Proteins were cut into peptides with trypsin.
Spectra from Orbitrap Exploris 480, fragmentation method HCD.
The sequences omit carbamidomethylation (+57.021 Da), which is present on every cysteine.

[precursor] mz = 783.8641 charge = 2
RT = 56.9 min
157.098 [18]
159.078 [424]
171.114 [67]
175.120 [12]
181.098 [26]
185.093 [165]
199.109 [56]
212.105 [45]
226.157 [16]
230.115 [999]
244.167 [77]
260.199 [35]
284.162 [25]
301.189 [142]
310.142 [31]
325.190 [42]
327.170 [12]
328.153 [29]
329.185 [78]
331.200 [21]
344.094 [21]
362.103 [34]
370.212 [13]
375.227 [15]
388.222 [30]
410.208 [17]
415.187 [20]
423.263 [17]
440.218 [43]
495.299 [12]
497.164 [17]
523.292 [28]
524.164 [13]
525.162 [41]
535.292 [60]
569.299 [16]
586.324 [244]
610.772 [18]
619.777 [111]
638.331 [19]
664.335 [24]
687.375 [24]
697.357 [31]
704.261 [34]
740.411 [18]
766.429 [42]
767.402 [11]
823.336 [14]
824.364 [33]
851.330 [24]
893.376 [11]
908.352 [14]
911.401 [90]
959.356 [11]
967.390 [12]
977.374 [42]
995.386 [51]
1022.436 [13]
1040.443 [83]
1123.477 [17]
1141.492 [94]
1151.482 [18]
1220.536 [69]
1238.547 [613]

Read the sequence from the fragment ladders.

For precursor m/z 783.8641 and charge 2+: neutral mass 1565.714 Da.

The y ladder begins at 19.018 (water plus a proton) and is read from the C-terminus:
y2 244.167: +225.149 = possibly K + P (order not shown)
y3 331.200: +87.033 = S
y4 388.222: +57.022 = G
y5 535.292: +147.070 = F
y6 664.335: +129.043 = E
y7 824.364: +160.029 = C(+57.02)
y8 911.401: +87.037 = S
y9 1040.443: +129.042 = E
y10 1141.492: +101.049 = T
y11 1238.547: +97.055 = P
Intact peptide (MH+) less the final y ion: 328.17 = an open gap

The b series goes from the N-terminus, and its starting value is a proton (1.007):
b2 159.078: +158.071 = possibly A + S, or G + T (order not shown)
b3 230.115: +71.037 = A
b4 329.185: +99.070 = V

Combined: {158.071}AVPTESCEFGS{225.149}. These steps give only the mass of each gap.

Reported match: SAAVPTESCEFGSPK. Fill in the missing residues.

- SA: calculated 158.069, observed 158.071
- PK: calculated 225.148, observed 225.149
Its calculated mass is 1565.703 Da, and the precursor gives 1565.714.

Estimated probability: 0.99
Fragment annotation: SP-CO internal 157.098 | b2 159.078 | AV internal 171.114 | PT-H2O internal 181.098 | SP internal 185.093 | PT internal 199.109 | b3-H2O 212.105 | y2-H2O 226.157 | b3 230.115 | y2 244.167 | a4 301.189 | PTE-H2O internal 310.142 | PTE internal 328.153 | b4 329.185 | y3 331.200 | y4-H2O 370.212 | y4 388.222 | PTES internal 415.187 | y5 535.292 | y11-H2O++ 610.772 | y11++ 619.777 | y6 664.335 | PTESCE internal 704.261 | y7 824.364 | y8 911.401 | y9-H2O 1022.436 | y9 1040.443 | y10-H2O 1123.477 | y10 1141.492 | y11-H2O 1220.536 | y11 1238.547